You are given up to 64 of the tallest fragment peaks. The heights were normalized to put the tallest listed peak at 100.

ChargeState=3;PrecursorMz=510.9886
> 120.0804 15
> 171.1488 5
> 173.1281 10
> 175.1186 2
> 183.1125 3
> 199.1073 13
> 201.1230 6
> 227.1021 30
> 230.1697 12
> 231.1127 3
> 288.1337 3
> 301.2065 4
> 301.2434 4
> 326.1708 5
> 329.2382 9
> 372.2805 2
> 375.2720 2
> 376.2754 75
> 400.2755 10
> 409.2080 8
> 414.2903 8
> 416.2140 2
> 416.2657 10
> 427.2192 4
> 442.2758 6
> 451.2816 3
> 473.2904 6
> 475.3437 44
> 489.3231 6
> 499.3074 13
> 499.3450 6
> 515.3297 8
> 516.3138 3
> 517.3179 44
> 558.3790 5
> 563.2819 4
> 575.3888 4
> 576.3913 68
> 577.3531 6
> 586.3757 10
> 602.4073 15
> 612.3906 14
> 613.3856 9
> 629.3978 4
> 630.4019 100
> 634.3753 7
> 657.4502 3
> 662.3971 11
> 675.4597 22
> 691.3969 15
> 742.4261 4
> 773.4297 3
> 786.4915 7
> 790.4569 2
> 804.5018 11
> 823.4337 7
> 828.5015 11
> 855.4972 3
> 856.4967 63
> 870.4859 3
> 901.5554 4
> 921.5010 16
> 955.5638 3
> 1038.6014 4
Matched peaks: 376.2754 [y1 +K[TMT6plex]] | 475.3437 [y2 +V] | 576.3913 [y3 +T] | 675.4597 [y4 +V] | 804.5018 [y5 +E] | 901.5554 [y6 +P] | 451.2816 [y6^2] | 329.2382 [b1 +[TMT6plex]-V] | 416.2657 [b2 +S] | 517.3179 [b3 +T] | 630.4019 [b4 +L] | 856.4967 [b6 +PE] | 955.5638 [b7 +V] | 558.3790 [y3-H2O] | 657.4502 [y4-H2O] | 786.4915 [y5-H2O] | 442.2758 [y6-H2O^2] | 499.3074 [b3-H2O] | 612.3906 [b4-H2O] | 1038.6014 [b8-H2O] | 301.2434 [a1] | 489.3231 [a3] | 602.4073 [a4] | 828.5015 [a6] | 173.1281 [int. VT-CO] | 183.1125 [int. VT-H2O] | 199.1073 [int. PE-CO] | 201.1230 [int. VT] | 227.1021 [int. PE] | 326.1708 [int. PEV] | 427.2192 [int. PEVT] | 230.1697 [cleaved tag]
Assignment: [TMT6plex]-VSTLPEVTVK[TMT6plex] (0.99)
Modifications: a TMT 6/10/11-plex tag on the N-terminus and a TMT 6/10/11-plex tag on K10 | Calculated monoisotopic mass: 1529.9434 Da | Precursor error: +0.3 ppm | Backbone bonds with an ion: 9 of 9 | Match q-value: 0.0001 | Precursor neutral mass: 1529.944 Da

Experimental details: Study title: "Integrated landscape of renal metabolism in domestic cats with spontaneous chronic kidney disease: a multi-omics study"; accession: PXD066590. organism=Felis catus. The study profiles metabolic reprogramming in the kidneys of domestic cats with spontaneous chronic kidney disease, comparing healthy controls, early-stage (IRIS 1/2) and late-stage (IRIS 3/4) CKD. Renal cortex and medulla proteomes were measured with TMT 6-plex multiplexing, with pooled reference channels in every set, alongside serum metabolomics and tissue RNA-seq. Sample conditions: material: kidney medulla. Proteolytic enzyme: trypsin. Analysis was carried out on Orbitrap Fusion Lumos.